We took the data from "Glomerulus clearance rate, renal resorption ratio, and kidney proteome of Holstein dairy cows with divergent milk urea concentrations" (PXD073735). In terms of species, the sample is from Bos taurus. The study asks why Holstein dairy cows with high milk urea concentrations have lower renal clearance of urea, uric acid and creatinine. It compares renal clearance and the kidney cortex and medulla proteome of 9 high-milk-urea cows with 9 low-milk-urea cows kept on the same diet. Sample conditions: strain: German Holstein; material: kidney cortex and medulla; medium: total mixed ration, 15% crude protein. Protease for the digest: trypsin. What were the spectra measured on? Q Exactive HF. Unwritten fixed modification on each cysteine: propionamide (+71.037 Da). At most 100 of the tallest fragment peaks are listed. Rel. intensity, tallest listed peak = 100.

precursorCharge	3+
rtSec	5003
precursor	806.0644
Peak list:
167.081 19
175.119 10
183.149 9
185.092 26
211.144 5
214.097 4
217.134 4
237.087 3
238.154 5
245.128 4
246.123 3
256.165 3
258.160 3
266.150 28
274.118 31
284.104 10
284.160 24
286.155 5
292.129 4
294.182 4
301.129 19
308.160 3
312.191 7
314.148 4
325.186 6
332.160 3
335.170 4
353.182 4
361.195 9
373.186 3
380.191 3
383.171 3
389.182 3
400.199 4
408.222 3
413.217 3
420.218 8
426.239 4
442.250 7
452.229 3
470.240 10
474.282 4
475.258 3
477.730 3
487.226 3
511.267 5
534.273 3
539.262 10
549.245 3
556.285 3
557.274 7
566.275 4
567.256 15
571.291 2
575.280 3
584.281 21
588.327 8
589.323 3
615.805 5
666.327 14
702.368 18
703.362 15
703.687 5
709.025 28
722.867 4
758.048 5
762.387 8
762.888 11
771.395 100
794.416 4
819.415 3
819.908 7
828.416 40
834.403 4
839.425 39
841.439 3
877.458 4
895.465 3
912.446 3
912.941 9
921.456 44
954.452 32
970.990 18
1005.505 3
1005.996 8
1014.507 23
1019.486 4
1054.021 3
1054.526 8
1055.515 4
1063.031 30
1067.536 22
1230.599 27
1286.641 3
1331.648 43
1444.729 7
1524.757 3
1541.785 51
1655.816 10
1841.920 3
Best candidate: GSFPSVWNPITYLDHNNLWR
Match confidence: 99%
Precursor mass error: -1.9 ppm
Bonds covered: 18 of 19
Precursor neutral mass: 2415.171 Da
Ions assigned: 175.119 y_1; 361.195 y_2; 474.282 y_3; 588.327 y_4; 702.368 y_5; 839.425 y_6; 420.218 y_6²⁺; 954.452 y_7; 477.730 y_7²⁺; 1067.536 y_8; 534.273 y_8²⁺; 1230.599 y_9; 615.805 y_9²⁺; 1331.648 y_10; 666.327 y_10²⁺; 1444.729 y_11; 722.867 y_11²⁺; 1541.785 y_12; 771.395 y_12²⁺; 1655.816 y_13; 828.416 y_13²⁺; 1841.920 y_14; 921.456 y_14²⁺; 970.990 y_15²⁺; 1014.507 y_16²⁺; 1063.031 y_17²⁺; 709.025 y_17³⁺; 758.048 y_18³⁺; 292.129 b_3; 389.182 b_4; 575.280 b_6; 286.155 y_4-NH3²⁺; 1524.757 y_12-NH3; 762.387 y_12-H2O²⁺; 762.888 y_12-NH3²⁺; 819.415 y_13-H2O²⁺; 819.908 y_13-NH3²⁺; 912.446 y_14-H2O²⁺; 912.941 y_14-NH3²⁺; 1005.505 y_16-H2O²⁺; 1005.996 y_16-NH3²⁺; 1054.021 y_17-H2O²⁺; 1054.526 y_17-NH3²⁺; 274.118 b_3-H2O; 557.274 b_6-H2O; 1019.486 b_18-H2O²⁺; 167.081 internal-PS-H2O; 183.149 internal-PI-CO; 185.092 internal-PS; 211.144 internal-PI; 217.134 internal-FP-CO; 245.128 internal-FP; 266.150 internal-PSV-H2O; 284.160 internal-PSV; 294.182 internal-PIT-H2O; 301.129 internal-WN; 312.191 internal-PIT; 314.148 internal-SFP-H2O; 325.186 internal-NPI; 332.160 internal-SFP; 373.186 internal-SVW; 400.199 internal-VWN; 470.240 internal-PSVW; 487.226 internal-SVWN; 511.267 internal-WNPI; 584.281 internal-PSVWN; 703.362 internal-PITYLD